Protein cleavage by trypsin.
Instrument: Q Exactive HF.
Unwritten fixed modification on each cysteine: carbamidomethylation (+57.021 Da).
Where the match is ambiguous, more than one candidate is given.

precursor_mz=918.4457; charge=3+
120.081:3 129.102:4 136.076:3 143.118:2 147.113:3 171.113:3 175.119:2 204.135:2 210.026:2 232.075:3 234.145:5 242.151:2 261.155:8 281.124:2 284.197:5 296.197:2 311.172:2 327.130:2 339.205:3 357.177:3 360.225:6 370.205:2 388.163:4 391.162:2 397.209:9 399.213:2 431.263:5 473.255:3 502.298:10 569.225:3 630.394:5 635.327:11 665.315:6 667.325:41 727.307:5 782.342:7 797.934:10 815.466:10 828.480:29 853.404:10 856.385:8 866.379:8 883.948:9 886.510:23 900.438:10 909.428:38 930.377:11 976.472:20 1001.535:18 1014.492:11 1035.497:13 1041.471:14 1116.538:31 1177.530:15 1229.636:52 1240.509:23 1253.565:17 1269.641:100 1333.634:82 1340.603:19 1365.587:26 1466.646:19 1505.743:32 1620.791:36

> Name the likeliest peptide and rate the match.
GLIADGM(+15.99)QNAFNFELDDAANKAAVGGK
Est. probability: 0.99

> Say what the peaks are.
- y1 +K, 147.113
- y2 +G, 204.135
- y3 +G, 261.155
- y4 +V, 360.225
- y5 +A, 431.263
- y6 +A, 502.298
- y7 +K, 630.394
- y9 +AN, 815.466
- y10 +A, 886.510
- y11 +D, 1001.535
- y13 +LD, 1229.636
- y15 +FE, 1505.743
- y17^2+ +FN, 883.948
- y19^2+ +NA, 976.472
- b2 +GL, 171.113
- b3 +I, 284.197
- y1-18, 129.102
- a2, 143.118
- internal AAV, 242.151
- internal IADG, 357.177
- internal NFE, 391.162
- F immonium, 120.081

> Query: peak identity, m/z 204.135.
Ion y2 is the peak at m/z 204.135: the last 2 residues (GK), charge 1+.

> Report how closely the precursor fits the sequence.
Error +1.0 ppm vs. calculated m/z 918.4448.

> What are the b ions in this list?
b2 and b3.